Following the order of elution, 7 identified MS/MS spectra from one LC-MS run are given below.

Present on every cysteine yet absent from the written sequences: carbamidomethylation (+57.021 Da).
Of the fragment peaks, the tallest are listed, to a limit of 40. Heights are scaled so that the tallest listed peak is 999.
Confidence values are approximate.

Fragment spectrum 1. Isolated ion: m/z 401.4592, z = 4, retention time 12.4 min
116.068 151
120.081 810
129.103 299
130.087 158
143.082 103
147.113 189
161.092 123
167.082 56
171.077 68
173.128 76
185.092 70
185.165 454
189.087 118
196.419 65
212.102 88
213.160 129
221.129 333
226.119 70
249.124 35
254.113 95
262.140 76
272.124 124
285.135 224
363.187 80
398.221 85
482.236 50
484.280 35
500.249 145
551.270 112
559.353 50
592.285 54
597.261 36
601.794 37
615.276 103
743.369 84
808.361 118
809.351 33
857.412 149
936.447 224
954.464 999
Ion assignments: y1 147.113, y2 262.140, y3 363.187, y4 500.249, y5 615.276, y6 743.369, y7 857.412, y8 954.464, y9²⁺ 551.270, y10²⁺ 601.794, b2 213.160, y1-H2O 129.103, y1-NH3 130.087, y4-H2O 482.236, y5-H2O 597.261, y8-H2O 936.447, b5-H2O 484.280, a2 185.165, ST-CO internal 161.092, ST-H2O internal 171.077, ST internal 189.087, PN internal 212.102, TF-CO internal 221.129, TF internal 249.124, PNKDH internal 592.285, immonium F 120.081
Likeliest peptide: VLSTTFPNKDHTDK 99%
PTMs: none; Intensity explained: 79%; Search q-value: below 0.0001; Protein: UBX domain-containing protein 1 (SMACR_03176, A0A8S8ZYP6); Position in protein: 396-409; Organism: Sordaria macrospora; Peptide ends: one end was not made by the enzyme

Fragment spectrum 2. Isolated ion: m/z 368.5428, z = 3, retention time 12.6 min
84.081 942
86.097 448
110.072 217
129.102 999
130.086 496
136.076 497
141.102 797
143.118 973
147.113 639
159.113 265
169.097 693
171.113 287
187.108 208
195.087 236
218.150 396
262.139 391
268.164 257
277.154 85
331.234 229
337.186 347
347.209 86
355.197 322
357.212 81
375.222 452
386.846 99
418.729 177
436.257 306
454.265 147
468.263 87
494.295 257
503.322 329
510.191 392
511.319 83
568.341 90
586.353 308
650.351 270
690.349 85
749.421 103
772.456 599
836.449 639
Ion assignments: y1 147.113, y2 262.139, y3 375.222, y4 503.322, y5 650.351, y6 749.421, y7 836.449, y7²⁺ 418.729, y8²⁺ 468.263, b2 169.097, b3 268.164, b4 355.197, b5 454.265, y1-H2O 129.102, y1-NH3 130.086, y3-H2O 357.212, y5-CH4SO 586.353, y7-CH4SO 772.456, b4-H2O 337.186, b5-H2O 436.257, a2 141.102, precursor-CH4SO³⁺ 347.209, AV-CO internal 143.118, VS-CO internal 159.113, AV internal 171.113, VS internal 187.108, immonium K-NH3 84.081, immonium L/I 86.097
Likeliest peptide: PAVSVM(ox)KLDK 99%
PTMs: oxidation on M6; Intensity explained: 81%; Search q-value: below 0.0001; Protein: 26S proteasome regulatory subunit 4 homolog (SMACR_03926, A0A8S8ZW13); Position in protein: 188-197; Organism: Sordaria macrospora; Peptide ends: one end was not made by the enzyme

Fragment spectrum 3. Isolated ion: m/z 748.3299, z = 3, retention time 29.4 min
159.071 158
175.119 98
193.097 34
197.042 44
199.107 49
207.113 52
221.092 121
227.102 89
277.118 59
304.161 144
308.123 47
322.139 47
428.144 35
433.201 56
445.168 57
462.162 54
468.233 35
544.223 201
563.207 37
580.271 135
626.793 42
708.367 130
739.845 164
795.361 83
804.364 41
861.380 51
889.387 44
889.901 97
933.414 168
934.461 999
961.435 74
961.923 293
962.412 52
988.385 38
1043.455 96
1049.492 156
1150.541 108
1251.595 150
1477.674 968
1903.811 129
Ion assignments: y1 175.119, y2 304.161, y3 433.201, y4 580.271, y5 708.367, y7 934.461, y8 1049.492, y9 1150.541, y10 1251.595, y12 1477.674, y15²⁺ 889.387, y17²⁺ 961.435, b3 322.139, y13-NH3²⁺ 795.361, y17-H2O 1903.811, YG-CO internal 193.097, EP-CO internal 199.107, YG internal 221.092, EP internal 227.102, FE internal 277.118, YGS internal 308.123, PETTD internal 544.223
Likeliest peptide: SAYGSGNEPETTDPEKFEER 99%
PTMs: none; Intensity explained: 72%; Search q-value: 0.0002; Protein: Glutamate synthase [NADH] (SMACR_02431, A0A8S8ZNE8); Position in protein: 191-210; Organism: Sordaria macrospora; Peptide ends: one end was not made by the enzyme

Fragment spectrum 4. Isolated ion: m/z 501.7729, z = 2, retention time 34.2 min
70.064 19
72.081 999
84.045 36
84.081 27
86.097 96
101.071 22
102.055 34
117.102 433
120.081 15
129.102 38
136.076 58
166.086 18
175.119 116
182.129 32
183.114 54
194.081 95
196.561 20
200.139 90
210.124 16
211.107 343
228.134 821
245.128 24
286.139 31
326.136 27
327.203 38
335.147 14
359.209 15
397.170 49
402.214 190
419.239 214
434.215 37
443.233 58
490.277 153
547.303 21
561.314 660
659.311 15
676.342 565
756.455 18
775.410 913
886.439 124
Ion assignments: y1 175.119, y3 419.239, y4 490.277, y5 561.314, y6 676.342, y7 775.410, b2 228.134, b3 327.203, y3-NH3 402.214, y6-NH3 659.311, y8-NH3 886.439, y8-H2O²⁺ 443.233, b2-H2O 210.124, b2-NH3 211.107, a2 200.139, PF internal 245.128, VDA internal 286.139, immonium P 70.064, immonium V 72.081, immonium Q-NH3 84.045, immonium Q 101.071, immonium F 120.081
Likeliest peptide: VQVDAAPFR 99%
PTMs: none; Intensity explained: 83%; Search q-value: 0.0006; Protein: 40S ribosomal protein S8 (SMACR_06264, A0A8S8ZEW7); Position in protein: 102-110; Organism: Sordaria macrospora; Peptide ends: one end was not made by the enzyme

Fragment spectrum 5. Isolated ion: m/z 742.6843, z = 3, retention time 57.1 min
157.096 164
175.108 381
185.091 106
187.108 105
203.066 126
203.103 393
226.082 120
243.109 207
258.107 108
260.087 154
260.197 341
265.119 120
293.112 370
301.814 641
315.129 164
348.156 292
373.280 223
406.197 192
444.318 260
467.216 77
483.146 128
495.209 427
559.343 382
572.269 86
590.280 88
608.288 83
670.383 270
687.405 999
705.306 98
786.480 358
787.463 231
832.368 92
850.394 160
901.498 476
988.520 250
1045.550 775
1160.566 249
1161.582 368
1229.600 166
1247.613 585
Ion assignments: y2 260.197, y3 373.280, y4 444.318, y5 559.343, y6 687.405, y7 786.480, y8 901.498, y9 988.520, y10 1045.550, y11 1160.566, y12 1247.613, b2 203.103, b4 495.209, b5 608.288, b7 850.394, y6-NH3 670.383, y12-H2O 1229.600, b2-H2O 185.091, b3-H2O 348.156, b5-H2O 590.280, b6-NH3 705.306, a2 175.108, a4 467.216, SD internal 203.066, NQ internal 243.109, QE internal 258.107, SDG internal 260.087, TY internal 265.119, YE internal 293.112, QDA internal 315.129, YEL internal 406.197
Likeliest peptide: TTYELNQESDGSDVQDALLK 99%
PTMs: none; Intensity explained: 82%; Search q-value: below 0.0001; Protein: Glutaredoxin domain-containing protein (SMACR_03922, A0A8S9A1F4); Position in protein: 131-150; Organism: Sordaria macrospora; Peptide ends: one end was not made by the enzyme

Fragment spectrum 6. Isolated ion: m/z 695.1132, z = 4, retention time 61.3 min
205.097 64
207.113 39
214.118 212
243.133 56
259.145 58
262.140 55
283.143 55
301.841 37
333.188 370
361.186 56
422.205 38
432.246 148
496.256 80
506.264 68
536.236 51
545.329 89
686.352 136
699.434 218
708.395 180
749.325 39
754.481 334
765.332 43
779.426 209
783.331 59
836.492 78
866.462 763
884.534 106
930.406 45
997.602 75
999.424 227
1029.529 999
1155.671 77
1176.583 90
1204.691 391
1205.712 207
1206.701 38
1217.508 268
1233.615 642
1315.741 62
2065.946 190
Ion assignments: y6 699.434, y7 836.492, y11 1204.691, b3²⁺ 205.097, b7 783.331, b8 930.406, b11 1217.508, y23-NH3²⁺ 1233.615, b9-H2O 999.424, PTGLH internal 506.264
Likeliest peptide: HRDAESSFSAELLEPTGLHPTLQLK picked at isotope +1 90%
PTMs: none; Intensity explained: 30%; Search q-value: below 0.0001; Protein: Protein PBN1 (SMACR_08100, A0A8S8ZMP2); Position in protein: 289-313; Organism: Sordaria macrospora

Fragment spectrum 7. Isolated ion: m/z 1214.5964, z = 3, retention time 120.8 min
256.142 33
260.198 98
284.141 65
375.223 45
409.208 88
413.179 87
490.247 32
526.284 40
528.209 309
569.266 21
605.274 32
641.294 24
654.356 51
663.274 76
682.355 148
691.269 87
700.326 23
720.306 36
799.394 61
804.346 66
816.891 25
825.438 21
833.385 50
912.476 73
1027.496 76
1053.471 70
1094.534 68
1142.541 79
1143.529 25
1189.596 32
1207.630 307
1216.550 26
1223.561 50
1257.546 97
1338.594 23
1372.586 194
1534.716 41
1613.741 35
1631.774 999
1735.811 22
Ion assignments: y2 260.198, y3 375.223, y4 490.247, y5 605.274, y6 720.306, y7 833.385, y10 1223.561, y11 1338.594, y13 1534.716, y14 1631.774, b6 682.355, b10 1094.534, b11 1207.630, y14-H2O 1613.741, a6 654.356, PPVD internal 409.208, PWE internal 413.179, PSEVL internal 526.284, PWED internal 528.209, PWEDY internal 691.269, PPVDYQ internal 700.326
Likeliest peptide: WIGPEVPSEVLPWEDYIPPVDYQVIDDN(deam)DIK 90%
PTMs: deamidation on N28; Intensity explained: 71%; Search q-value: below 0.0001; Protein: Catalase-peroxidase (katG, A0A8S8ZXI8); Position in protein: 397-427; Organism: Sordaria macrospora

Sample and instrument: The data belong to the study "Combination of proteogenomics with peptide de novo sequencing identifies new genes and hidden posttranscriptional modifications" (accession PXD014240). Origin (species): Sordaria macrospora. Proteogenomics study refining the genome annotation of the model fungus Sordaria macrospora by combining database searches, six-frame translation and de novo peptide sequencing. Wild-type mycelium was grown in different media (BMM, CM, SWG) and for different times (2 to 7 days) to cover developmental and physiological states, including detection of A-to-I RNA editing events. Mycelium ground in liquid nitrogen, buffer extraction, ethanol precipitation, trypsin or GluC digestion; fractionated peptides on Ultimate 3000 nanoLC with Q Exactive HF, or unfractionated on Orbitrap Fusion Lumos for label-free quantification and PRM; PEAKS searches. Recorded for this sample: strain: R19027 (wild type); genotype: wild type; genome: PRJNA391581; material: mycelium; time: 7 days; medium: BMM liquid medium; method: trypsin digestion, pH 8. Cleaved with trypsin.